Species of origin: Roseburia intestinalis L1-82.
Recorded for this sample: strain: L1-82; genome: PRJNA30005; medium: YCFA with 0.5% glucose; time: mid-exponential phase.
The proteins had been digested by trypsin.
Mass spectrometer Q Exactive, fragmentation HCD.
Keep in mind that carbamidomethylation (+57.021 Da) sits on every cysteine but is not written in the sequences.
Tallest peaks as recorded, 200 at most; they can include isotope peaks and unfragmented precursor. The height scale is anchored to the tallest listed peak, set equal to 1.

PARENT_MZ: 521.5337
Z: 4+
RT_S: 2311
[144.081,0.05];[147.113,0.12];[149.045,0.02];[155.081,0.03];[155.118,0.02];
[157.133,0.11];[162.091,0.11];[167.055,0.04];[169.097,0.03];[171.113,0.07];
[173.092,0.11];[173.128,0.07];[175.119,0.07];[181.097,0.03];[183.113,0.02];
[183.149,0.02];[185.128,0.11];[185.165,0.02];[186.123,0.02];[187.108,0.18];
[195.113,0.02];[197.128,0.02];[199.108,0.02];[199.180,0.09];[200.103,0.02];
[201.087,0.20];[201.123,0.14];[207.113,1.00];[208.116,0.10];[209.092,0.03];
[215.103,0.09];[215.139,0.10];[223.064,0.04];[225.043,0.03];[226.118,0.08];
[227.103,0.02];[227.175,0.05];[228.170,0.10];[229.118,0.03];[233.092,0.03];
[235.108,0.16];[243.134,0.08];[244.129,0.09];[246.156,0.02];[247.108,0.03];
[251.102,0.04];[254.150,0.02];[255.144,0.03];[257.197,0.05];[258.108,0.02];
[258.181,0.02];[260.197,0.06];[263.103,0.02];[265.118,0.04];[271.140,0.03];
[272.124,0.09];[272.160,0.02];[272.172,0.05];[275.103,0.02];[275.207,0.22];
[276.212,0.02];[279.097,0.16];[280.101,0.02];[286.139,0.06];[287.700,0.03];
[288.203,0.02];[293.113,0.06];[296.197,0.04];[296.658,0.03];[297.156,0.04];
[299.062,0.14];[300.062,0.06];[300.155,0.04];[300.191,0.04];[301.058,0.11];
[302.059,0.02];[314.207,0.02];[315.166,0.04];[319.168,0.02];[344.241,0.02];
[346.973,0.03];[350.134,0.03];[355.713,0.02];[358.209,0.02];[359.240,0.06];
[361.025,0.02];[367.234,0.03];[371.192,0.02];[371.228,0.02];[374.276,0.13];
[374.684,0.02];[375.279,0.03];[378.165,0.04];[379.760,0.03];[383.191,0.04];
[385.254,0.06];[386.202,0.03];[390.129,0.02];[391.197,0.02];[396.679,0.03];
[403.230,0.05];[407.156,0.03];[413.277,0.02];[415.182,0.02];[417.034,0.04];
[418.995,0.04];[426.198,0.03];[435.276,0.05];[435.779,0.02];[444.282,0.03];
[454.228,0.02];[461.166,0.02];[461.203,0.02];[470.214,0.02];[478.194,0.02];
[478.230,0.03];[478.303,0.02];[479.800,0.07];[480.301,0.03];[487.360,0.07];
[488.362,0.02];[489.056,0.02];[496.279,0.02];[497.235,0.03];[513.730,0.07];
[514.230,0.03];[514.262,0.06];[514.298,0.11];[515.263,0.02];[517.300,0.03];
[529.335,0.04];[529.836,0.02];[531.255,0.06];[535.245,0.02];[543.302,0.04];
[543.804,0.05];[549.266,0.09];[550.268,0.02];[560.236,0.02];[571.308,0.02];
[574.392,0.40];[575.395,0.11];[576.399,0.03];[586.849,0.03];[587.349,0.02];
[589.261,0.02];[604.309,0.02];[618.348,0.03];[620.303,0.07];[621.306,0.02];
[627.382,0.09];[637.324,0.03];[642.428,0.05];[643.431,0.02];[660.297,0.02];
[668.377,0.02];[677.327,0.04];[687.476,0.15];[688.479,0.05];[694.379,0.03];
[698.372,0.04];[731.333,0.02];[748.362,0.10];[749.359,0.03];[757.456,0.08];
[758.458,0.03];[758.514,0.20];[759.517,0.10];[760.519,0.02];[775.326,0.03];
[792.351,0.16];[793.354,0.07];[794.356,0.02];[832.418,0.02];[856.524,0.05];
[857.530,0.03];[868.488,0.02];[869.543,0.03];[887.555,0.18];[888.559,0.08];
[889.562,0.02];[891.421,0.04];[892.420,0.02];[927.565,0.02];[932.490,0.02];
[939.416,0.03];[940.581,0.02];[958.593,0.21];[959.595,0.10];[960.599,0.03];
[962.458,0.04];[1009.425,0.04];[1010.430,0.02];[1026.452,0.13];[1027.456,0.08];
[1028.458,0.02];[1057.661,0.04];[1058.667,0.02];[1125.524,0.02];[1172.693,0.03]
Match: SFDKAAQYDVAEAISLVKK (very high)
PTMs: none; Chemical formula: C94H151N23O30; Calculated mass: 2082.0997 Da; Precursor error: +2.9 ppm; Bonds covered: 17 of 18; From protein: Large ribosomal subunit protein uL1 (rplA, C7G6S5); Order taken from the database: S1-F2
Assigned peaks:
147.113: y1
157.133: AI-CO internal
171.113: VA internal
173.092: AE-CO internal
173.128: IS-CO internal
183.113: IS-H2O internal
185.128: AI internal
187.108: DV-CO internal
200.103: AQ internal
201.087: AE internal
201.123: IS internal
207.113: a2
208.116: a2+i
215.103: DV internal
228.170: VK internal
235.108: b2
244.129: DK internal
251.102: YD-CO internal
254.150: AIS-H2O internal
257.197: y2-H2O
258.181: y2-NH3
263.103: FD internal
271.140: AAQ internal
272.124: AEA internal
272.160: AIS internal
275.207: y2
276.212: y2+i
279.097: YD internal
280.101: YD internal+i
286.139: DVA internal
287.700: y5^2
288.203: y5^2+i
296.197: ISL-H2O internal
300.155: VAE internal
300.191: SLV internal
314.207: ISL internal
315.166: DKA internal
344.241: y6^2
350.134: b3
371.192: VAEA internal
374.276: y3
374.684: b7^2
375.279: y3+i
378.165: YDV internal
379.760: y7^2
386.202: DKAA internal
391.197: FDK internal
407.156: QYD internal
413.277: ISLV internal
415.182: DVAE internal
435.276: y8-H2O^2
435.779: y8-H2O^2+i
444.282: y8^2
461.203: b4-NH3
478.194: AQYD internal
478.230: b4
479.800: y9^2
480.301: y9^2+i
487.360: y4
488.362: y4+i
513.730: b9^2
514.230: b9^2+i
529.335: y10^2
529.836: y10^2+i
531.255: b5-H2O
549.266: b5
550.268: b5+i
574.392: y5
575.395: y5+i
576.399: y5+2i
586.849: y11^2
587.349: y11^2+i
620.303: b6
621.306: b6+i
668.377: y12^2
687.476: y6
688.479: y6+i
731.333: b7-NH3
748.362: b7
749.359: b7+i
758.514: y7
759.517: y7+i
760.519: y7+2i
869.543: y8-H2O
887.555: y8
888.559: y8+i
889.562: y8+2i
940.581: y9-H2O
958.593: y9
959.595: y9+i
960.599: y9+2i
1009.425: b9-NH3
1010.430: b9-NH3+i
1026.452: b9
1027.456: b9+i
1028.458: b9+2i
1057.661: y10
1058.667: y10+i
1125.524: b10
1172.693: y11